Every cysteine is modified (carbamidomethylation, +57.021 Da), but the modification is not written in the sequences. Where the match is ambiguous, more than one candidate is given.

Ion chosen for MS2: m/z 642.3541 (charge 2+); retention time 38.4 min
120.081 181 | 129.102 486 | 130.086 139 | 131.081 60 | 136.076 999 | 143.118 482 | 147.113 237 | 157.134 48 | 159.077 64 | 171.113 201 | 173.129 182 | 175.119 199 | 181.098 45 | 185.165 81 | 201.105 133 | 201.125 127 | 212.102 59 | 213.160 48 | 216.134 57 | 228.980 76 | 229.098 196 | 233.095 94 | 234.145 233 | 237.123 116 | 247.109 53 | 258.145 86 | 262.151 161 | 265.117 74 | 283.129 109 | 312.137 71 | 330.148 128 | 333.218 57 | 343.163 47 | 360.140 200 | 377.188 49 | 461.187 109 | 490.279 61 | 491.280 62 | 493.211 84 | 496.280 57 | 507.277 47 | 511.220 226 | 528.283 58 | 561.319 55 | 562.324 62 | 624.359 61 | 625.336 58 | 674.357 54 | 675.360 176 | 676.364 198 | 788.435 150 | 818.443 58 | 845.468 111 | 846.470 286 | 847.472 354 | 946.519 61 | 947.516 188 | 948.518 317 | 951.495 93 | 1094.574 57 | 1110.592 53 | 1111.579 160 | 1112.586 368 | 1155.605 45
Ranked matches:
1. KGDNIIFYVSK: 99%
Modifications: none
Elemental formula: C60H94N14O17
Monoisotopic mass: 1282.6921 Da
Mass error: +1.2 ppm
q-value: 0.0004
Fragment ions:
| m/z | ion |
|---|---|
| 147.113 | y1 +K |
| 234.145 | y2 +S |
| 333.218 | y3 +V |
| 496.280 | y4 +Y |
| 1155.605 | y10 |
| 528.283 | b5 |
| 788.435 | b7 +IF |
| 951.495 | b8 +Y |
| 129.102 | y1-18 |
| 130.086 | y1-17 |
| 216.134 | y2-18 |
| 625.336 | y5-18 |
| 343.163 | internal-DNI |
| 120.081 | imm. F |
| 136.076 | imm. Y |

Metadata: The sample was digested using trypsin. Tandem mass spectra were obtained on Orbitrap Exploris 480 by means of HCD fragmentation.